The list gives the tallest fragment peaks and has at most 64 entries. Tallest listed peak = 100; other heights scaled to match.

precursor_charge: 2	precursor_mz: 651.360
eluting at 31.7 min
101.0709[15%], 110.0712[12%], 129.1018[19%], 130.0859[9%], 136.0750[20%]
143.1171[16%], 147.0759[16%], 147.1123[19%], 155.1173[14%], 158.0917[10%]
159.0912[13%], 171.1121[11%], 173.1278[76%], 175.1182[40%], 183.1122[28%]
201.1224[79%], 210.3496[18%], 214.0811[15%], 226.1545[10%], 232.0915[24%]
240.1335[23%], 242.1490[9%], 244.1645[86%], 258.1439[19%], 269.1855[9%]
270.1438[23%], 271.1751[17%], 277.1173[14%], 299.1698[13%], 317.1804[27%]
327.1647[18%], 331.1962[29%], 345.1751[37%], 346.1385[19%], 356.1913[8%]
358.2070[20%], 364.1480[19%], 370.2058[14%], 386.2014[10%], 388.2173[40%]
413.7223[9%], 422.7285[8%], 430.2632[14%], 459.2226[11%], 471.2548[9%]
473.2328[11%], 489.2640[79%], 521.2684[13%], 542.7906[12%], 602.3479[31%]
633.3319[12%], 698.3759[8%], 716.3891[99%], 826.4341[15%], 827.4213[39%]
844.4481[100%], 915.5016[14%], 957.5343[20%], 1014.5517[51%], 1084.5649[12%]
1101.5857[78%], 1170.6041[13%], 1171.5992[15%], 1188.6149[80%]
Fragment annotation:
ion	m/z
y1 +K	147.1123
y2 +P	244.1645
y3 +S	331.1962
y4 +G	388.2173
y5 +T	489.2640
y6 +L	602.3479
y7 +N	716.3891
y8 +Q	844.4481
y8(2+)	422.7285
y9 +L	957.5343
y10 +G	1014.5517
y11 +S	1101.5857
y12 +S	1188.6149
b2 +IS	201.1224
b4 +SG	345.1751
y1-H2O	129.1018
y1-NH3	130.0859
y2-H2O	226.1545
y4-H2O	370.2058
y5-H2O	471.2548
y7-H2O	698.3759
y8-H2O	826.4341
y8-NH3	827.4213
y8-H2O(2+)	413.7223
y11-NH3	1084.5649
y12-H2O	1170.6041
y12-NH3	1171.5992
b2-H2O	183.1122
b3-H2O	270.1438
b4-H2O	327.1647
a2	173.1278
a4	317.1804
int(GL-CO)	143.1171
int(GL)	171.1121
int(SSG-H2O)	214.0811
int(SSG)	232.0915
int(SGL-H2O)	240.1335
int(LQ)	242.1490
int(SGL)	258.1439
int(GLQ)	299.1698
int(LQN)	356.1913
int(SGLQ)	386.2014
imm. Q	101.0709
Leading candidate: ISSGLQNLTGSPK
P(correct): 99%
Chemical formula: C55H96N16O20; Calculated mass: 1300.6987 Da; Intensity explained: 81%; Bonds covered: 12 of 12; From protein: Acidic leucine-rich nuclear phosphoprotein 32 family member B-like (LOC116288169, A0A6P8HDY6); Position in protein: 72-84; Measured neutral mass: 1300.705 Da; Residues whose order the peaks leave open: none

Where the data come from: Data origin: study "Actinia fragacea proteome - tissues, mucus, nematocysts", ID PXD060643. Origin (species): Actinia fragacea. Recorded for this sample: extract: SDT buffer protein extract, trypsin digest. The proteins had been digested by trypsin. Data were collected on Q Exactive HF.